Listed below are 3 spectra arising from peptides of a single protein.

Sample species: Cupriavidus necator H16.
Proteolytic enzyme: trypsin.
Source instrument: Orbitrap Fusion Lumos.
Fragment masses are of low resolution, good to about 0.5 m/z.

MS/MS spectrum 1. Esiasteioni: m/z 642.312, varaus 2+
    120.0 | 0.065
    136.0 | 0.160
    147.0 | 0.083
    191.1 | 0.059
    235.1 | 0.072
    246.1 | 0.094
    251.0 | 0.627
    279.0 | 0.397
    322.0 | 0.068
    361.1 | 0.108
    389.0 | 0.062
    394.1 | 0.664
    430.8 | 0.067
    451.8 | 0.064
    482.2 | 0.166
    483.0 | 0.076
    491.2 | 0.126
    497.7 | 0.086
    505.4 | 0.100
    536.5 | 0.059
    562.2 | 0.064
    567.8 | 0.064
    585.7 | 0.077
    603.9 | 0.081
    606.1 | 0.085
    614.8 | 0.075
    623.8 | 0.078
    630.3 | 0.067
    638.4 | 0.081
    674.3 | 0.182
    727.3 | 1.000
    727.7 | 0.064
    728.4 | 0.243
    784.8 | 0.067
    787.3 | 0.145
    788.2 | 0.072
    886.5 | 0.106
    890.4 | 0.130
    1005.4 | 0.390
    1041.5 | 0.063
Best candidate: DYDYPGLVDVK (99%)
Explained peaks: 136.0 -> imm. Y | 147.0 -> y1 | 246.1 -> y2 | 251.0 -> a2 | 279.0 -> b2 | 361.1 -> y3 | 394.1 -> b3 | 630.3 -> y6 | 727.3 -> y7 | 890.4 -> y8 | 1005.4 -> y9

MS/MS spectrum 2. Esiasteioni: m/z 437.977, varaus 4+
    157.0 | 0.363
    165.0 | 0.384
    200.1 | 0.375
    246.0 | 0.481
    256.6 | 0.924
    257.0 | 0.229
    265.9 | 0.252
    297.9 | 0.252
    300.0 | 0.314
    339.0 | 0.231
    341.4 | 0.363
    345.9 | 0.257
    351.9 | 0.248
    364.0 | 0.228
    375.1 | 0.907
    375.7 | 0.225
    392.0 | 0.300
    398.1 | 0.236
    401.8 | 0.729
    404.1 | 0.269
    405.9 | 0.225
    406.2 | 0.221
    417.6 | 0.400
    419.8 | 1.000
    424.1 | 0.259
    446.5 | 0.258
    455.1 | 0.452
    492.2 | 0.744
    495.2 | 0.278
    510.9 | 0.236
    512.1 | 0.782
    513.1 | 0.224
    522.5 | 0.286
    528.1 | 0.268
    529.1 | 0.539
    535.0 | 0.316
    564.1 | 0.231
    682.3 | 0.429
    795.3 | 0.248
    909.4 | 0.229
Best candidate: M(ox)QHDALKNLGIHEAR (99%)
Explained peaks: 157.0 -> y1-H2O | 246.0 -> y2 | 256.6 -> y4²⁺ | 265.9 -> y7³⁺ | 300.0 -> b5²⁺ | 375.1 -> y3 | 375.7 -> b10³⁺ | 398.1 -> y7²⁺ | 455.1 -> y8²⁺ | 492.2 -> y13³⁺ | 495.2 -> y4-NH3 | 512.1 -> y4 | 513.1 -> y4 iso1 | 528.1 -> b4 | 682.3 -> y6 | 795.3 -> y7 | 909.4 -> y8

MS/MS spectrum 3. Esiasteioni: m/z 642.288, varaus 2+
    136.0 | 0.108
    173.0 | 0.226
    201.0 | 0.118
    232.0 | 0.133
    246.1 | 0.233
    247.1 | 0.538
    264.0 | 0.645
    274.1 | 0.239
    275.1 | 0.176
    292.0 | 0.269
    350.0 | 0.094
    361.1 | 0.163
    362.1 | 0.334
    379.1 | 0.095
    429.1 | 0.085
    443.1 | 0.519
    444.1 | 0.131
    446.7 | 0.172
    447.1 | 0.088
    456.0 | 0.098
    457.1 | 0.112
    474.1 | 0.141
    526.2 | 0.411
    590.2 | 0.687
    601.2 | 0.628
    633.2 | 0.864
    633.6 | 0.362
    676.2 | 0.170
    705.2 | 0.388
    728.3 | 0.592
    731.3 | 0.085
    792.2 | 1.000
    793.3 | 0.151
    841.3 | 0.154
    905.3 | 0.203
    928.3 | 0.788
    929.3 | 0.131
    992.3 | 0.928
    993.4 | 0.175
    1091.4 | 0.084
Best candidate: QYSLSDM(ox)PNGR (99%)
Explained peaks: 136.0 -> imm. Y | 232.0 -> y2 | 264.0 -> a2 | 274.1 -> b2-H2O | 292.0 -> b2 | 361.1 -> b3-H2O | 362.1 -> b3-NH3 | 379.1 -> b3 | 443.1 -> y4 | 444.1 -> y4 iso1 | 474.1 -> b4-H2O | 590.2 -> y5 | 633.2 -> p-H2O²⁺ | 676.2 -> b6-H2O | 705.2 -> y6 | 792.2 -> y7 | 793.3 -> y7 iso1 | 841.3 -> b7 | 905.3 -> y8 | 992.3 -> y9 | 993.4 -> y9 iso1 | 1091.4 -> b10-H2O

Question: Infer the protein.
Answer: Flavohemoprotein (hmp, P39662).

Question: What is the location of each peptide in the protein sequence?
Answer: QYSLSDMPNGR (207-217), DYDYPGLVDVK (342-352), MQHDALKNLGIHEAR (376-390).

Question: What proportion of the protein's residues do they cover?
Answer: 37/403 residues (9%).